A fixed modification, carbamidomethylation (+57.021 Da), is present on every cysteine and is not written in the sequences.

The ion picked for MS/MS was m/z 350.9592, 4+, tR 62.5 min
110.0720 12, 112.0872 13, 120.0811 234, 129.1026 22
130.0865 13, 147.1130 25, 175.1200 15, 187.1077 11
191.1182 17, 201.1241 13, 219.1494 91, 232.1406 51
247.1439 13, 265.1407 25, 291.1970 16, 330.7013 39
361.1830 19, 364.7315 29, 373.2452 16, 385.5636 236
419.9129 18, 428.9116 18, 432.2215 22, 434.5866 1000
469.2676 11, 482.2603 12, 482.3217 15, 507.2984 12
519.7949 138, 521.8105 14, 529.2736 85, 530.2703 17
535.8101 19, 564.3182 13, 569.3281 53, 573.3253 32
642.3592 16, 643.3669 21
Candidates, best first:
1. VFVTRRIPAEGR [almost certain, 99%]
Elemental formula: C62H105N21O16
Calculated monoisotopic mass: 1399.8048 Da
Matched intensity: 84%
Bonds covered: 8 of 11
Protein: Glyoxylate reductase/hydroxypyruvate reductase (GRHPR, Q9UBQ7)
Location: 9-20
Fragment matches: 112.0872 immonium R-NH3, 120.0811 immonium F, 175.1200 y1, 201.1241 internal-VT, 219.1494 a2, 232.1406 y2, 247.1439 b2, 265.1407 y5^2, 361.1830 y3, 385.5636 y10^3, 432.2215 y4, 434.5866 y11^3, 469.2676 y8-NH3^2, 519.7949 y9-NH3^2, 529.2736 y5, 569.3281 y10-NH3^2, 642.3592 y6

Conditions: The analysed material came from Homo sapiens. Experimental condition: method: Q Exactive, LC-MS/MS. Peptides were generated by digestion with trypsin. The data were collected using HCD fragmentation.